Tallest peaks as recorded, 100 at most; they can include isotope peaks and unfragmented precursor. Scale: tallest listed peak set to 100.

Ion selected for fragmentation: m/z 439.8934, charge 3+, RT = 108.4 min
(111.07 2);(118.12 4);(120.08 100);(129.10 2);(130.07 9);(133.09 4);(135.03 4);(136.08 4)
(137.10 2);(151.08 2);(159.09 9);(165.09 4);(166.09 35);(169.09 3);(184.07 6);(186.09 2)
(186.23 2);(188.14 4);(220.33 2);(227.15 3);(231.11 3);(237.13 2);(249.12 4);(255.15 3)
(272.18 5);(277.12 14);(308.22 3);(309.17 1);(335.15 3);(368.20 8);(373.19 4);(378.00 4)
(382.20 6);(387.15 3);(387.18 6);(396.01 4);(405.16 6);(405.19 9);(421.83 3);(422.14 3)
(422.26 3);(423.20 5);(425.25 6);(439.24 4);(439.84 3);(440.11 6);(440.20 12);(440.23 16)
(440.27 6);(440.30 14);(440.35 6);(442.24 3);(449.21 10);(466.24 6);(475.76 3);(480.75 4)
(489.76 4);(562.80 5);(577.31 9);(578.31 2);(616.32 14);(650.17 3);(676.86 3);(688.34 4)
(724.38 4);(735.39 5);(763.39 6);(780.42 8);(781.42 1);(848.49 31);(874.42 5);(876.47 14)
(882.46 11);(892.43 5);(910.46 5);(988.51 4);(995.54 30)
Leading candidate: RYEKWIFEF, 99%
Molecular formula: C66H88N14O15; Monoisotopic mass: 1316.6554 Da; Precursor mass error: +2.3 ppm; Matched intensity: 38%; Bond coverage: 5 of 8; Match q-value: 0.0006; Organism: Homo sapiens; Precursor neutral mass: 1316.658 Da; Order not shown by the fragments: R1-E3, F7-E8
Peaks accounted for:
- 120.08: F immonium
- 136.08: Y immonium
- 159.09: W immonium
- 166.09: y1
- 277.12: y2-H2O
- 373.19: b5-H2O 2+
- 382.20: b5 2+
- 449.21: b3
- 577.31: b4
- 578.31: b4 iso1
- 735.39: a5
- 763.39: b5
- 876.47: b6

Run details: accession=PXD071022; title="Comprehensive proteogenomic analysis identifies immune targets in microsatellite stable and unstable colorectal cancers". The biological source of the sample is Homo sapiens. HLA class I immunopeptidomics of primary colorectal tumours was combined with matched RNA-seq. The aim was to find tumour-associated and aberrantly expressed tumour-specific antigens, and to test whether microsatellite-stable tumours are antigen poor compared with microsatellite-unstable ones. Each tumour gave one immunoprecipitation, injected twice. The peptides were analyzed without enzymatic digestion. The data come from Orbitrap Ascend.